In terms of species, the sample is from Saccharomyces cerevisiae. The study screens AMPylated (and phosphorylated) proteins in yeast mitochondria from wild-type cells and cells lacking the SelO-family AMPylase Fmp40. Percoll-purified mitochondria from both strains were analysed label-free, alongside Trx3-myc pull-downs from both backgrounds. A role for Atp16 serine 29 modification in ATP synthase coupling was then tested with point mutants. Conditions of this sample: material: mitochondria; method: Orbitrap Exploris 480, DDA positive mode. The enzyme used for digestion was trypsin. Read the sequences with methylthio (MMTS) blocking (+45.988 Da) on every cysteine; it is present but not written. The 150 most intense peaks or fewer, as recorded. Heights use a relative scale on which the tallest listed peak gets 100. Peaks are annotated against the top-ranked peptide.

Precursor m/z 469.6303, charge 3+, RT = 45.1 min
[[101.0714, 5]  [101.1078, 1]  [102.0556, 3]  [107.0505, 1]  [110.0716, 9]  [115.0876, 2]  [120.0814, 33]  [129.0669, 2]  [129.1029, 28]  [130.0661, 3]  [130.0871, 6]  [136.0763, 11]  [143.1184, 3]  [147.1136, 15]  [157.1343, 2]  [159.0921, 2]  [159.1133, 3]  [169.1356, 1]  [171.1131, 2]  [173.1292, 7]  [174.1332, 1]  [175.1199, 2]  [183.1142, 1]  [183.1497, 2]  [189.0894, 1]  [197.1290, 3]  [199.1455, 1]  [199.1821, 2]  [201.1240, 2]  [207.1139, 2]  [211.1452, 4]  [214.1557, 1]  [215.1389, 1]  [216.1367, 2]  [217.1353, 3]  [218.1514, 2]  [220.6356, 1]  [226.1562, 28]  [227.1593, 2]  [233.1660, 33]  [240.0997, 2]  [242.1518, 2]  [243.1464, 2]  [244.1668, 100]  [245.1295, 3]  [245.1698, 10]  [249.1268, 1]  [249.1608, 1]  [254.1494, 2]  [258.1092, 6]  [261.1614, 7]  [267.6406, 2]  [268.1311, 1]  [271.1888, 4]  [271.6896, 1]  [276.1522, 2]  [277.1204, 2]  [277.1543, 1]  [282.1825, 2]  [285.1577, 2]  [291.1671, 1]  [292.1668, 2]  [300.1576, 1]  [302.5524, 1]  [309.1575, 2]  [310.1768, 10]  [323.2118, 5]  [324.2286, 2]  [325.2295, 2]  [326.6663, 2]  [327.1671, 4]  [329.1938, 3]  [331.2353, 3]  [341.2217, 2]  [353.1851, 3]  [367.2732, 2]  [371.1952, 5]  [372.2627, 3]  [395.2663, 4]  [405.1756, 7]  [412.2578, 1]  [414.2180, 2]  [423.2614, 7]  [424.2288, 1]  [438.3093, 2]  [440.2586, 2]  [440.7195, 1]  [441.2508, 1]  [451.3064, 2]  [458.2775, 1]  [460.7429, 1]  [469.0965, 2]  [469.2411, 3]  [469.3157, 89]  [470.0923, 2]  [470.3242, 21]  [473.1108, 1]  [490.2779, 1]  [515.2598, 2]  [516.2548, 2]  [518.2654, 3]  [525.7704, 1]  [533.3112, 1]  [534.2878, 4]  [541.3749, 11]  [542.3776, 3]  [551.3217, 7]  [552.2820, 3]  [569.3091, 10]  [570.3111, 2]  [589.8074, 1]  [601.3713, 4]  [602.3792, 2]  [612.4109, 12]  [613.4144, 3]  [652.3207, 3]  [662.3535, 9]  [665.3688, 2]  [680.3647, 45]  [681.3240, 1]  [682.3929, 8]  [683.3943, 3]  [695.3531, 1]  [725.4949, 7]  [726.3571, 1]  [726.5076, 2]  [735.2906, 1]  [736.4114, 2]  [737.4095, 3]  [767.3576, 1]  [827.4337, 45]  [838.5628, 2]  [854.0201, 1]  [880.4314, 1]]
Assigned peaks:
129.1029: y1-H2O+
147.1136: y1+
612.4109: y6+
541.3749: y5+
569.3091: b5+
682.3929: b6+
725.4949: y7+
130.0871: y1-NH3+
101.0714: imm. Q
271.1888: y5++
683.3943: b6+ iso1
613.4144: y6+ iso1
542.3776: y5+ iso1
331.2353: y3+
552.2820: b5-NH3+
570.3111: b5+ iso1
665.3688: b6-NH3+
201.1240: y2-NH3+
243.1464: b2+
285.1577: b5++
218.1514: y2+
276.1522: b5-H2O++
441.2508: b4+
101.1078: imm. K
271.6896: y5++ iso1
Best hit: NKPTQIIAPLLAK
Certainty: 0.90
Modified residues: none
Mass error: +2.4 ppm
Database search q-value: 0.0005
Measured neutral mass: 1405.869 Da
Residues whose order the peaks leave open: N1-K2, P3-T4, P9-L10